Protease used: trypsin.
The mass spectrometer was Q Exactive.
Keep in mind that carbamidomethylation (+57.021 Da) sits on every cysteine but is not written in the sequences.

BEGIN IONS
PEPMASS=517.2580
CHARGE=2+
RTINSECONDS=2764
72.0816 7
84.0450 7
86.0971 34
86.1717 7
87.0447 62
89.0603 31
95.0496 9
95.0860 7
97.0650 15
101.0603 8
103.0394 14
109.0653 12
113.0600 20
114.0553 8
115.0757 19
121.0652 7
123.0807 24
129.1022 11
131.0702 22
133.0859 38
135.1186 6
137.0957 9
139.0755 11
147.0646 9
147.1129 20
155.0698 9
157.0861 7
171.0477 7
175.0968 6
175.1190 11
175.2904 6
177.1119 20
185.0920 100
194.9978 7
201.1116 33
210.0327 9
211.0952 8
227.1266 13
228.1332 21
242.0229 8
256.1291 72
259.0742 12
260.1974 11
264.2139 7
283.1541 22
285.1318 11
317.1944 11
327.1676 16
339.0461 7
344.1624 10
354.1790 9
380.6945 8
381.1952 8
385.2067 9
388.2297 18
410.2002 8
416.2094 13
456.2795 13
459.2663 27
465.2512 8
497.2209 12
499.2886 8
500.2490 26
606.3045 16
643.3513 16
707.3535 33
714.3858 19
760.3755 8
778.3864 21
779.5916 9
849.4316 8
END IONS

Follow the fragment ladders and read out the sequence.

The precursor at m/z 517.2580, charge 2+, has a neutral mass of 1032.501 Da.

The y-ion series, read from the C-terminus, with a start of 19.018 (water plus a proton):
y1 175.1190: +156.1012 = R
y3 317.1944: +142.0754 = tentatively A + A
y4 388.2297: +71.0353 = A
y5 459.2663: +71.0366 = A
y6 606.3045: +147.0382 = M(+15.99)
y7 707.3535: +101.0490 = T
y8 778.3864: +71.0329 = A
y9 849.4316: +71.0452 = A
From the end of the y ladder to the whole peptide (MH+): 184.08 = perhaps P + S (order unknown)

b series from the N-terminal end, starting value H+ (1.007):
b1 114.0553: +113.0480 = A with the terminal +42.01
b2 185.0920: +71.0367 = A
b3 256.1291: +71.0371 = A
b4 327.1676: +71.0385 = A

From these steps alone: [+42.0106]-AAAATM[+15.9949]AA[142.0754]R.

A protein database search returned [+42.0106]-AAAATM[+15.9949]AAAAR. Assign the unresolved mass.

AA accounts for the 142.0754 gap (calc. 142.074).
The whole peptide comes to 1032.502 Da, against 1032.501 measured.

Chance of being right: 99%
Peak labels:
175.1190  y1+
317.1944  y3+
388.2297  y4+
459.2663  y5+
606.3045  y6+
707.3535  y7+
354.1790  y7++
778.3864  y8+
849.4316  y9+
114.0553  b1+
185.0920  b2+
256.1291  b3+
327.1676  b4+
643.3513  y7-CH4SO+
714.3858  y8-CH4SO+
760.3755  y8-H2O+
380.6945  y8-H2O++
416.2094  y9-H2O++
410.2002  b5-H2O+
228.1332  a3+